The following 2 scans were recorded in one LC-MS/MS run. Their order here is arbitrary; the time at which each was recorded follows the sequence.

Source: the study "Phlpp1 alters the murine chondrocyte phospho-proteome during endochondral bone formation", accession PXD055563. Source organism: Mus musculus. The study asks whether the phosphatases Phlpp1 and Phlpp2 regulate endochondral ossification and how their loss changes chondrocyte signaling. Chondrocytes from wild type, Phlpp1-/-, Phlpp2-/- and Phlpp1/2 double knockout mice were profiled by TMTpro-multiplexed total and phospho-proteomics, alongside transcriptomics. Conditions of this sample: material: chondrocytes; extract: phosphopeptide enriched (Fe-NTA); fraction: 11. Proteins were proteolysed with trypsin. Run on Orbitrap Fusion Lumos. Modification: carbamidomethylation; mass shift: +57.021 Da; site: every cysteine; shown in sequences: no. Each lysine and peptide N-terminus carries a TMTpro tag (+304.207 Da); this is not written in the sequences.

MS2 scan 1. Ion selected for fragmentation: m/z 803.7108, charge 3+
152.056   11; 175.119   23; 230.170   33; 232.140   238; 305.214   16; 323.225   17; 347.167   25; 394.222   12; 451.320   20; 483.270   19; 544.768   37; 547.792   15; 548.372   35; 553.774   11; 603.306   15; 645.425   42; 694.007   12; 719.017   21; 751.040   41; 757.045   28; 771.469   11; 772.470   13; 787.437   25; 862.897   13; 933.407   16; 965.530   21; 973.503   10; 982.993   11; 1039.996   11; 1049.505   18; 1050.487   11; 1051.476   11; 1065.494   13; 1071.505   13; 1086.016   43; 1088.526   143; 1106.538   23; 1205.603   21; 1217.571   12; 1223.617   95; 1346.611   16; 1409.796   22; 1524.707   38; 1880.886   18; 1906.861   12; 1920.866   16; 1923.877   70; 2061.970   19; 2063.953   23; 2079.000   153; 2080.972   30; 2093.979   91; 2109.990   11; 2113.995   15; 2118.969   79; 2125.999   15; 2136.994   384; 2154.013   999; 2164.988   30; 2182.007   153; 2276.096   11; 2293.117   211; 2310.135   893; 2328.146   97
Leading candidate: GS(ph)RAEGEDEEGKEDGR
ID confidence: 0.99
Assignments: y1 (175.119); y2 (232.140); intact tag (305.214); y3 (347.167); b5-H3PO4(2+) (394.222); y6(2+) (483.270); b8-H3PO4(2+) (544.768); y7(2+) (547.792); y8-H2O(2+) (603.306); b5-H3PO4 (787.437); y13(2+) (862.897); y6 (965.530); b7-H3PO4 (973.503); b13-H3PO4(2+) (982.993); b8-H3PO4 (1088.526); y8-H2O (1205.603); b9-H3PO4 (1217.571); y8 (1223.617); b10-H3PO4 (1346.611); y11 (1524.707); y14 (1880.886)
tR = 31.2 min

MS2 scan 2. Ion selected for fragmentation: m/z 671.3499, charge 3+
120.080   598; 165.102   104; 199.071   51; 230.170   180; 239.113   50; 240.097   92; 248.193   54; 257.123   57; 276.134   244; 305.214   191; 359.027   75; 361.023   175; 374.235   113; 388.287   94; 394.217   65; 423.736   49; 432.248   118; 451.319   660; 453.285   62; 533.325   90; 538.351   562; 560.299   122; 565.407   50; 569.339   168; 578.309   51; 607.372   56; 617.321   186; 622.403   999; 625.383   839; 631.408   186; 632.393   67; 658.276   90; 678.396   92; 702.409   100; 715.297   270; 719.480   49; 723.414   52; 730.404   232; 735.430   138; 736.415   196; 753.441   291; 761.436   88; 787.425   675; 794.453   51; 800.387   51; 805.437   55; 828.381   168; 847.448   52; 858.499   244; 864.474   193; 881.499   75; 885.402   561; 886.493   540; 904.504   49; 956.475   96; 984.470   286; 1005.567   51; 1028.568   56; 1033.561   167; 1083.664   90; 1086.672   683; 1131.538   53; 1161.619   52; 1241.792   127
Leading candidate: S(ph)GEGLGVFQQSSK
ID confidence: 0.99
Assignments: imm(F) (120.080); internal QQ (257.123); internal FQ (276.134); intact tag (305.214); y5-H2O(2+) (432.248); y1 (451.319); y2 (538.351); b3-H3PO4 (560.299); y3-H2O (607.372); b4-H3PO4 (617.321); y3 (625.383); b3 (658.276); b4 (715.297); b5-H3PO4 (730.404); y4-H2O (735.430); y4-NH3 (736.415); y4 (753.441); b6-H3PO4 (787.425); a5 (800.387); b5 (828.381); y5-NH3 (864.474); y5 (881.499); b6 (885.402); b7-H3PO4 (886.493); a7 (956.475); b7 (984.470); y6 (1028.568); b8-H3PO4 (1033.561); b8 (1131.538); b9-H3PO4 (1161.619)
tR = 85.0 min